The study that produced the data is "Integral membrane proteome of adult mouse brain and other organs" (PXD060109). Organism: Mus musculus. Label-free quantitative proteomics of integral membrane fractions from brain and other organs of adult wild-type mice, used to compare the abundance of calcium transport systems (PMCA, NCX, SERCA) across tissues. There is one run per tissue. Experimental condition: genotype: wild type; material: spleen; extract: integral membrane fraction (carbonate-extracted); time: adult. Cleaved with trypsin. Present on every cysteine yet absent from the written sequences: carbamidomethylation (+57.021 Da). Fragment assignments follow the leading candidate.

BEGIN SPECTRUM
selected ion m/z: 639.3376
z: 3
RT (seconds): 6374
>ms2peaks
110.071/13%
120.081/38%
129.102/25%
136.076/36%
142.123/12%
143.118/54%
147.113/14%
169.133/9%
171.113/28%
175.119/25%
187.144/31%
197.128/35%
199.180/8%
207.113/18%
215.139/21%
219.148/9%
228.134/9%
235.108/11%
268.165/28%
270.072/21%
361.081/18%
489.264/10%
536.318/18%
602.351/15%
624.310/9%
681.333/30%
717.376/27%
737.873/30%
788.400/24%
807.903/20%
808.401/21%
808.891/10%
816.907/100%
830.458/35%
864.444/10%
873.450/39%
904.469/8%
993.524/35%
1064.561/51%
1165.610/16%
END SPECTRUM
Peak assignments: 120.081 imm(F) | 143.118 a2 | 171.113 b2 | 175.119 y1 | 228.134 internal LN | 536.318 y4 | 624.310 y10^2+ | 681.333 y11^2+ | 737.873 y12^2+ | 788.400 y13^2+ | 807.903 y14-H2O^2+ | 808.401 y14-NH3^2+ | 816.907 y14^2+ | 864.444 y15-H2O^2+ | 873.450 y15^2+ | 904.469 y7-H2O
Leading candidate: GLLGTLNNNPRDDFTLR
Reliability: high, 99%
Lower-ranked matches: none
PTMs: none
Formula: C82H134N26O27
Monoisotopic mass: 1914.9912 Da
Mass error: -0.1 ppm
Share of listed intensity explained: 48%
Backbone bonds with an ion: 8 of 16
Source protein: Sushi domain-containing protein 2 (Susd2, Q9DBX3)
Order not shown by the fragments: G1-L2, N8-D13, F14-L16
Apparently also in the isolation window: LTAYLDLNLDK (2+), giving 147.113 y1 | 215.139 b2 | 489.264 y4 | 602.351 y5 | 717.376 y6 | 830.458 y7 | 993.524 y8 | 1064.561 y9 | 1165.610 y10